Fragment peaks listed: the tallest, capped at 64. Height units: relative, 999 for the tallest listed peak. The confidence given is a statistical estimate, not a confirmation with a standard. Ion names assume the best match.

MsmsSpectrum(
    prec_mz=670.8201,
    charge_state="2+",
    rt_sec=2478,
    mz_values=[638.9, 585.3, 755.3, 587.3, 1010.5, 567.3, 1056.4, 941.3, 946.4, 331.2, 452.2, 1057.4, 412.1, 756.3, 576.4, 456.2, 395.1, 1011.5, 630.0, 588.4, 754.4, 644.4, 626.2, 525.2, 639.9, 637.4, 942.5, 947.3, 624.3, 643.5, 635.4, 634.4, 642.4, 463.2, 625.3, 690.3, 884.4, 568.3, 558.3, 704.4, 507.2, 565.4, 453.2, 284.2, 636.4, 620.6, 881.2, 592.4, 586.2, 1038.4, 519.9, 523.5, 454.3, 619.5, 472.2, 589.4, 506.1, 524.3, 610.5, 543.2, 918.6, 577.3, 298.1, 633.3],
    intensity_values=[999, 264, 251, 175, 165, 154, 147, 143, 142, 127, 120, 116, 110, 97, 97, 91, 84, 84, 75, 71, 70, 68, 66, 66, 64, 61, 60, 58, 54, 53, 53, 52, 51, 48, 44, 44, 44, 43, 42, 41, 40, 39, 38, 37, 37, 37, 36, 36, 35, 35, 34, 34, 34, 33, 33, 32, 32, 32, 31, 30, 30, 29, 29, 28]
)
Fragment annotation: 331.2 [y(3) +PSK] | 754.4 [y(6) +M[Oxidation]FE] | 472.2 [b(4)] | 587.3 [b(5) +D] | 881.2 [b(7) +M[Oxidation]F] | 1010.5 [b(8) +E] | 588.4 [b(5) M+1] | 1011.5 [b(8) M+1]
Best hit: RAPFDM[Oxidation]FEPSK, probable, 90%
Modifications: oxidation on M6
Formula: C60H89N15O18S
Calculated monoisotopic mass: 1339.6231 Da
Share of listed intensity explained: 14%
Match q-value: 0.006
Measured neutral mass: 1339.626 Da

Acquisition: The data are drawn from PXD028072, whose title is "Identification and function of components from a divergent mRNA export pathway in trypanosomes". Organism(s): Trypanosoma cruzi Dm28c. Conditions of this sample: strain: Dm28c; genotype: wild type. Proteins were digested with trypsin. Data were collected on LTQ Orbitrap XL ETD. Expect fragment mass errors of up to 0.5 m/z.